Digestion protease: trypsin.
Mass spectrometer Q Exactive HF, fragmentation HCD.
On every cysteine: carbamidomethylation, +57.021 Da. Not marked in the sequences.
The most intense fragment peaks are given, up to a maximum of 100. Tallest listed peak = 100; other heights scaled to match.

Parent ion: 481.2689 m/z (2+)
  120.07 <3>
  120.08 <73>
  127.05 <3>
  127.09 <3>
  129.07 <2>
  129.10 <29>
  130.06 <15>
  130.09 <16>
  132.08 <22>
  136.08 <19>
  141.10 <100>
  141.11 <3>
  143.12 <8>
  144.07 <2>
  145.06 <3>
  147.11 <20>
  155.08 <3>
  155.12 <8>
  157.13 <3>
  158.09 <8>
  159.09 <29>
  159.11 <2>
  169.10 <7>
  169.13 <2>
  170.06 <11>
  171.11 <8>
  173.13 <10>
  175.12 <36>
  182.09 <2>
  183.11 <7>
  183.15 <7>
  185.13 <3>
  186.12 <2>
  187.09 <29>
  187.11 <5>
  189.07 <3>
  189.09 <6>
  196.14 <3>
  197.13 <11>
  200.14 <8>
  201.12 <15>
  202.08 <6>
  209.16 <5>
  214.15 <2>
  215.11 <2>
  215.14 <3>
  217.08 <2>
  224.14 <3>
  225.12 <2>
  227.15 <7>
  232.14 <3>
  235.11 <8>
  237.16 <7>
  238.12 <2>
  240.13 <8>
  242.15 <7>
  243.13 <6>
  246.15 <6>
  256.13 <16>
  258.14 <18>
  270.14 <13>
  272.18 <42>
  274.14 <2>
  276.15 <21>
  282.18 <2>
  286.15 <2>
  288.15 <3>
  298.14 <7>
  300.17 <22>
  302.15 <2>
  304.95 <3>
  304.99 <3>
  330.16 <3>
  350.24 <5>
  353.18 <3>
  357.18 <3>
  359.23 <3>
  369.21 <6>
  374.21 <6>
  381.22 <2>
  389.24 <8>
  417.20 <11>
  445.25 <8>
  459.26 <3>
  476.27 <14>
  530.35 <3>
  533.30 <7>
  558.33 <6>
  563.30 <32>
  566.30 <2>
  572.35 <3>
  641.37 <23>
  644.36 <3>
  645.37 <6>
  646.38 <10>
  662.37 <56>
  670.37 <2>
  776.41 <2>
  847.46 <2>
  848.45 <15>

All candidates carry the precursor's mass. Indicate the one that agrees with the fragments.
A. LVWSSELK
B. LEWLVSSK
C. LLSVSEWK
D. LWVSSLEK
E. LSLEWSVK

Choose D, LWVSSLEK.

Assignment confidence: 99%
Fragment ions: 129.10 [y1-H2O], 130.09 [y1-NH3], 147.11 [y1], 159.09 [W immonium], 256.13 [int. VSS-H2O], 258.14 [y2-H2O], 270.14 [int. SSL-H2O], 272.18 [a2], 274.14 [int. VSS], 276.15 [y2], 288.15 [int. SSL], 300.17 [b2], 330.16 [int. SLE], 389.24 [y3], 417.20 [int. SSLE], 476.27 [y4], 563.30 [y5], 644.36 [y6-H2O], 662.37 [y6], 848.45 [y7]